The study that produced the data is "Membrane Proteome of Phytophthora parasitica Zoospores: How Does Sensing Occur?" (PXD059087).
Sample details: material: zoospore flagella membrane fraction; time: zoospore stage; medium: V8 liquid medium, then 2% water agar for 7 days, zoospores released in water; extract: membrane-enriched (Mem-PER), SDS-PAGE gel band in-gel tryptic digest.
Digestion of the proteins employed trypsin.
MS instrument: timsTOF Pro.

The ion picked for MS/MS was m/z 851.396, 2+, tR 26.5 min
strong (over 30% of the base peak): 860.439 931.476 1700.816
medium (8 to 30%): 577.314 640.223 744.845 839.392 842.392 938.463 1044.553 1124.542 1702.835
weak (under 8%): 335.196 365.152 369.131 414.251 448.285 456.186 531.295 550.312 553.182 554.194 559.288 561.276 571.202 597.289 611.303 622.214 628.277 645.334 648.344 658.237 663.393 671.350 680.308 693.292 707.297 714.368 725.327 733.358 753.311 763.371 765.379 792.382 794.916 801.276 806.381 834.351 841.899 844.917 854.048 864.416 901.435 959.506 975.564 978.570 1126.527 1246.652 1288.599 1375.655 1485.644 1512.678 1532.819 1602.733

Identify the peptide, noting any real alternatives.
[Gln->pyro-Glu]-QQESDSIAPDAELTSK - 99%

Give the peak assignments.
335.196: y3
448.285: y4
577.314: y5
648.344: y6
763.371: y7
860.439: y8
931.476: y9
1044.553: y10
571.202: b5
658.237: b6
553.182: b5-H2O
640.223: b6-H2O
753.311: b7-H2O
842.392: precursor-H2O^2
Probable second peptide in the scan: VLNSYWVNQDATYK, 2+, precursor 850.92. Ions: y5 597.289, y7 839.392, y8 938.463, y9 1124.542